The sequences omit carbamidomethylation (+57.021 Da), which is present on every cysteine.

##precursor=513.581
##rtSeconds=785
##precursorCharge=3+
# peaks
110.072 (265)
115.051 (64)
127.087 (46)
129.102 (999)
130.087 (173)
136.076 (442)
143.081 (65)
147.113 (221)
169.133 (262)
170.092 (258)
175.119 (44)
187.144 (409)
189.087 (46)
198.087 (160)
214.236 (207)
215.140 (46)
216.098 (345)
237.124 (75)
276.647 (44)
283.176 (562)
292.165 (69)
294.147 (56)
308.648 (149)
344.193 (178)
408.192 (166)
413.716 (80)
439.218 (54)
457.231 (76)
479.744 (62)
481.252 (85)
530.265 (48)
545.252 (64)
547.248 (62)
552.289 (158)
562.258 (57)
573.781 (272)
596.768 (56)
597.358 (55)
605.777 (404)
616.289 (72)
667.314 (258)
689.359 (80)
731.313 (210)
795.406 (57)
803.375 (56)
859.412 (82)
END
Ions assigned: 110.072 = H immonium, 115.051 = b2, 129.102 = y1-18, 130.087 = y1-17, 136.076 = Y immonium, 147.113 = y1, 198.087 = b3-18, 216.098 = b3, 276.647 = y5-64^2, 294.147 = y2, 308.648 = y5^2, 344.193 = y3-64, 408.192 = y3, 481.252 = y4-64, 530.265 = y9-64^2, 545.252 = y4, 552.289 = y5-64, 562.258 = y9^2, 573.781 = y10-64^2, 596.768 = y10-18^2, 605.777 = y10^2, 616.289 = y5, 667.314 = y6-64, 731.313 = y6, 859.412 = y7
Top hit: GGTISTYKDAHNM(+15.99)K
Chance of being right: 99%
PTMs: oxidation on M13
Calculated monoisotopic mass: 1537.7195 Da
Backbone bonds with an ion: 11 of 13
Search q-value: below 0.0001
Neutral mass: 1537.721 Da

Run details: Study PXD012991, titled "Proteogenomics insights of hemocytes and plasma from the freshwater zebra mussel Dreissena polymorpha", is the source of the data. The sample derives from Dreissena polymorpha. Proteins were digested with trypsin. Which instrument? Q Exactive.